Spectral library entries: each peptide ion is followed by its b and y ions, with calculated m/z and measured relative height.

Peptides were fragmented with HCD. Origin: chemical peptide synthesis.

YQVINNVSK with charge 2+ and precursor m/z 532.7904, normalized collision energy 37
147.11 9 y1
234.14 33 y2
292.13 100 b2
333.21 17 y3
337.70 2 y6(2+)
391.20 12 b3
447.26 21 y4
561.30 45 y5
674.38 50 y6
773.45 65 y7
901.51 5 y8

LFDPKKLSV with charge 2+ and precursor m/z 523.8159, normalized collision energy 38
118.09 17 y1
205.12 28 y2
261.16 30 b2
318.20 2 y3
336.23 91 y6(2+)
376.19 15 b3
393.74 6 y7(2+)
446.30 43 y4
467.27 8 y8(2+)
574.39 22 y5
671.45 100 y6
729.43 14 b6
786.47 15 y7
842.51 6 b7
929.55 1 b8
933.54 5 y8

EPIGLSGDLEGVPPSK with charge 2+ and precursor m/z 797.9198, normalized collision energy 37
147.11 4 y1
227.10 3 b2
234.14 5 y2
331.20 19 y3
397.21 2 b4
428.25 100 y4
543.28 1 y11(2+)
584.34 3 y6
713.38 1 y7
769.37 1 b8
826.47 2 y8
882.46 1 b9
941.49 2 y9
998.52 2 y10
1085.55 3 y11
1255.65 2 y13

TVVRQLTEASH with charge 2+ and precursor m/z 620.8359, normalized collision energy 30
156.08 100 y1
201.12 6 b2
243.11 39 y2
314.15 18 y3
443.19 5 y4
456.29 5 b4
520.78 6 y9(2+)
544.24 8 y5
697.44 9 b6
785.38 5 y7
798.48 8 b7
927.53 30 b8
998.56 36 b9
1040.55 5 y9
1085.59 70 b10

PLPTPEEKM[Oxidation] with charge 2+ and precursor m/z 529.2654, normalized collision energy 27
166.05 16 y1
211.14 42 b2
294.15 3 y2
308.20 1 b3
325.15 7 y5(2+)
375.67 1 y6(2+)
409.24 3 b4
423.19 5 y3
424.20 71 y7(2+)
480.74 8 y8(2+)
649.29 53 y5
750.33 7 y6
847.39 100 y7
960.47 3 y8

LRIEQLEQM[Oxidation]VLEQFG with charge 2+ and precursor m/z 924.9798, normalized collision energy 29
223.11 34 y2
270.19 7 b2
351.17 18 y3
383.28 3 b3
441.76 5 b7(2+)
480.21 7 y4
505.79 21 b8(2+)
512.32 15 b4
579.30 100 b9(2+)
593.29 3 y5
628.84 41 b10(2+)
640.38 21 b5
685.38 13 b11(2+)
749.90 19 b12(2+)
753.46 22 b6
813.93 8 b13(2+)
882.50 37 b7
887.46 19 b14(2+)
1010.56 27 b8
1157.60 32 b9
1256.67 55 b10
1369.75 44 b11
1498.79 39 b12
1626.85 9 b13

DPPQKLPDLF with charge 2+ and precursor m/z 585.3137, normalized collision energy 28
166.09 51 y1
213.09 62 b2
279.17 19 y2
310.14 7 b3
340.19 5 b6(2+)
388.72 4 b7(2+)
438.20 6 b4
446.23 20 b8(2+)
479.27 77 y8(2+)
491.25 31 y4
502.77 27 b9(2+)
527.80 51 y9(2+)
566.29 6 b5
604.33 8 y5
679.38 31 b6
732.43 12 y6
776.43 17 b7
860.49 8 y7
891.46 22 b8
957.54 100 y8
1004.54 24 b9

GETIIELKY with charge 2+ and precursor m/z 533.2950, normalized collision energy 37
182.08 27 y1
187.07 100 b2
288.12 62 b3
310.18 97 y2
333.20 1 y5(2+)
401.20 7 b4
423.26 44 y3
440.26 2 y7(2+)
514.29 2 b5
552.30 29 y4
643.33 1 b6
665.39 52 y5
778.47 10 y6
879.52 8 y7

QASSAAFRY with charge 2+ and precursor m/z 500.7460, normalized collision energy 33
200.10 11 b2
338.18 9 y2
357.68 1 y6(2+)
401.20 10 y7(2+)
410.21 23 b8(2+)
485.25 29 y3
556.29 71 y4
627.32 50 y5
714.36 39 y6
801.39 100 y7
872.43 23 y8

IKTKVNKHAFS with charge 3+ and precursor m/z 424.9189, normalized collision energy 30
106.05 19 y1
242.19 15 b2
253.12 25 y2
285.70 1 b5(2+)
324.16 2 y3
461.21 15 y4
465.76 12 y8(2+)
475.30 4 b8(2+)
510.82 12 b9(2+)
516.29 76 y9(2+)
580.33 100 y10(2+)
584.35 4 b10(2+)
589.31 4 y5
703.35 13 y6
802.42 20 y7
930.52 6 y8
1031.56 5 y9

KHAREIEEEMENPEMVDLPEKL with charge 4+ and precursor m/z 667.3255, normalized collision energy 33
132.10 2 y1
243.65 3 y4(2+)
260.20 24 y2
266.16 2 b2
300.19 1 y5(2+)
389.24 4 y3
432.74 2 b7(2+)
461.55 1 b11(3+)
486.29 63 y4
497.26 5 b8(2+)
499.56 4 b12(3+)
531.92 2 b13(3+)
561.78 34 b9(2+)
585.81 10 y10(2+)
599.38 20 y5
627.30 31 b10(2+)
691.82 47 b11(2+)
714.40 24 y6
735.43 2 b6
748.84 100 b12(2+)
797.37 4 b13(2+)
813.47 16 y7
861.89 22 b14(2+)
864.47 3 b7
927.41 5 b15(2+)
944.51 21 y8
993.51 3 b8
1034.46 3 b17(2+)
1073.55 3 y9
1122.55 4 b9
1170.61 2 y10
1253.59 2 b10
1382.64 1 b11

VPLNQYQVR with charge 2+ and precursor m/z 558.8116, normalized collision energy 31
175.12 6 y1
197.13 13 b2
274.19 4 y2
310.21 2 b3
402.25 6 y3
404.21 1 y6(2+)
424.26 2 b4
460.75 2 y7(2+)
509.28 100 y8(2+)
552.31 1 b5
565.31 15 y4
693.37 12 y5
807.41 45 y6
843.44 1 b7
920.49 28 y7
1017.55 9 y8

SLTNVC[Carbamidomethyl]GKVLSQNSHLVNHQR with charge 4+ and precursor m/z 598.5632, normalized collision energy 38
175.12 33 y1
201.12 56 b2
302.17 6 b3
303.18 19 y2
440.24 26 y3
452.25 21 y7(2+)
478.25 5 y12(3+)
480.25 2 b9(2+)
495.77 10 y8(2+)
515.28 2 b5
552.79 8 y9(2+)
553.97 2 y14(3+)
554.28 56 y4
616.82 8 y10(2+)
626.32 21 y16(3+)
644.34 2 b12(2+)
653.35 90 y5
659.35 12 y17(3+)
660.33 42 y11(2+)
697.36 6 y18(3+)
716.87 50 y12(2+)
731.04 5 y19(3+)
766.43 100 y6
830.46 9 y14(2+)
858.97 27 y15(2+)
903.49 30 y7
938.98 28 y16(2+)
959.50 5 b9
988.52 6 y17(2+)
990.52 17 y8
1104.57 20 y9
1232.62 7 y10
1319.66 22 y11
1432.74 10 y12
1531.81 3 y13